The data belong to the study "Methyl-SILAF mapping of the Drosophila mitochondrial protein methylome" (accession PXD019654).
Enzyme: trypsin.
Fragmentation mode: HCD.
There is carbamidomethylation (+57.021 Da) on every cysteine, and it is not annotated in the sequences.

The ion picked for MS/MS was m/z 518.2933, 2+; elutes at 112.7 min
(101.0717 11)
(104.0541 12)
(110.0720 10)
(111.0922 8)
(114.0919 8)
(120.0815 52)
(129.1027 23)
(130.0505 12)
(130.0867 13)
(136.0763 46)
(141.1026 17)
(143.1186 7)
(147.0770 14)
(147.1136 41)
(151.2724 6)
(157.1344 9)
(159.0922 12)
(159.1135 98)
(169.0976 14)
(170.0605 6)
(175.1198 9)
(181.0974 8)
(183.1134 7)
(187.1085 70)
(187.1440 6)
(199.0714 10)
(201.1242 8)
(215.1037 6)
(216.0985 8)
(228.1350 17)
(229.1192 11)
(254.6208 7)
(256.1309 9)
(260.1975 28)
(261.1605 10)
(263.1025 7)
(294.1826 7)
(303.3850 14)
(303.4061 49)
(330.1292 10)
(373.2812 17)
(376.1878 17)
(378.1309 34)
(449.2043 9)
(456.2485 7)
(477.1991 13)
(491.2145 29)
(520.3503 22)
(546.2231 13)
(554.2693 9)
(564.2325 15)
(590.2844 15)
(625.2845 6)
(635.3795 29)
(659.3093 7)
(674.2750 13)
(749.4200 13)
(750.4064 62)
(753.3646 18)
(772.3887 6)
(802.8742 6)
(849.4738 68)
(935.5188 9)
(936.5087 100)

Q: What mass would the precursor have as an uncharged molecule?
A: M = (m/z − 1.00728) × 2 = 1034.572 Da.

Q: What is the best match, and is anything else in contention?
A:
1) VSVN[Deamidated]DFIIK 0.99

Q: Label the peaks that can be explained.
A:
m/z 936.5087: y8
m/z 159.1135: a2
m/z 187.1085: b2
m/z 849.4738: y7
m/z 750.4064: y6
m/z 120.0815: imm F
m/z 147.1136: y1
m/z 378.1309: internal-N[Deamidated]DF
m/z 491.2145: internal-N[Deamidated]DFI
m/z 635.3795: y5
m/z 260.1975: y2
m/z 129.1027: y1-H2O
m/z 520.3503: y4
m/z 373.2812: y3
m/z 376.1878: internal-DFI
m/z 169.0976: b2-H2O
m/z 130.0867: y1-NH3
m/z 477.1991: internal-VN[Deamidated]DF
m/z 261.1605: internal-FI
m/z 330.1292: internal-VN[Deamidated]D
m/z 263.1025: internal-DF
m/z 215.1037: internal-VN[Deamidated]